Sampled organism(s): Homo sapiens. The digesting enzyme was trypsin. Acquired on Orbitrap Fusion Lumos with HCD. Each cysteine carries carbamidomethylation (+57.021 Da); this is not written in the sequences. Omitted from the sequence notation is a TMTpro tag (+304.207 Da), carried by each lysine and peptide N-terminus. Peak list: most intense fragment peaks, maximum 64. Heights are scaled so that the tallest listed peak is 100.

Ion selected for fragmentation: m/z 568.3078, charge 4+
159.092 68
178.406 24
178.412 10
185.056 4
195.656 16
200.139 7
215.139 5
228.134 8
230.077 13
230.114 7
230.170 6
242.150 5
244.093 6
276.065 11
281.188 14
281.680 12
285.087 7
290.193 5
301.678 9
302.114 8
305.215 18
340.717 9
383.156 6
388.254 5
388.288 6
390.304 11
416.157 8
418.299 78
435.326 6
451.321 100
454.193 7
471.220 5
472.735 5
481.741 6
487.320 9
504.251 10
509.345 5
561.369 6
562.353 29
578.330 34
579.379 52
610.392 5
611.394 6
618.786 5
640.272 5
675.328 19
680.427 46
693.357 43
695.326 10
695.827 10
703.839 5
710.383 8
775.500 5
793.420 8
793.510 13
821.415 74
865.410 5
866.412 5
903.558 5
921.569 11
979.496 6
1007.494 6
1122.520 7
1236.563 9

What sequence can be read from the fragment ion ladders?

A neutral mass of 2269.202 Da follows from the precursor at m/z 568.3078 with charge 4+.

In the y series, reading runs from the C-terminus and begins at water plus a proton (19.018):
y1 451.321: +432.303 = K(+304.21)
y2 579.379: +128.058 = Q
y3 680.427: +101.048 = T
y4 793.510: +113.083 = L/I
y 921.569: +128.059 = possibly Q, or A + G
From the end of the y ladder to the whole peptide (MH+): 1348.64 = an unread stretch

b series read N-terminus first; origin at a proton (1.007):
b1 418.299: +417.292 = L/I with the terminal +304.21
b2 578.330: +160.031 = C(+57.02)
b3 693.357: +115.027 = D
b4 821.415: +128.058 = Q
b5 1007.494: +186.079 = W
b6 1122.520: +115.026 = D
b7 1236.563: +114.043 = N

b 1236.563 plus y 921.569 differs from the neutral mass plus two protons by 113.08 = L/I

Combined: LCDQWDNL[gap 128.059]LTQK. These steps give only the mass of each gap. L stands for leucine or isoleucine, which have the same mass.

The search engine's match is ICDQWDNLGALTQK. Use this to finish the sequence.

128.059: GA, 128.059 by calculation
Its calculated mass is 2269.202 Da, and the precursor gives 2269.202.

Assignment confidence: 99%
Assignments:
| m/z | ion |
|---|---|
| 451.32 | y1+ |
| 579.38 | y2+ |
| 290.19 | y2++ |
| 680.43 | y3+ |
| 340.72 | y3++ |
| 793.51 | y4+ |
| 921.57 | y6+ |
| 418.30 | b1+ |
| 578.33 | b2+ |
| 693.36 | b3+ |
| 821.42 | b4+ |
| 1007.49 | b5+ |
| 1122.52 | b6+ |
| 1236.56 | b7+ |
| 561.37 | y2-H2O+ |
| 562.35 | y2-NH3+ |
| 281.68 | y2-NH3++ |
| 775.50 | y4-H2O+ |
| 388.25 | y4-H2O++ |
| 903.56 | y6-H2O+ |
| 390.30 | a1+ |
| 793.42 | a4+ |
| 979.50 | a5+ |
| 200.14 | internal NL-CO |
| 215.14 | internal LT |
| 228.13 | internal NL |
| 230.08 | internal DN |
| 230.11 | internal TQ |
| 242.15 | internal LGA |
| 244.09 | internal DQ |
| 276.07 | internal CD |
| 302.11 | internal WD |
| 416.16 | internal WDN |
| 159.09 | imm. W |
| 305.22 | whole tag |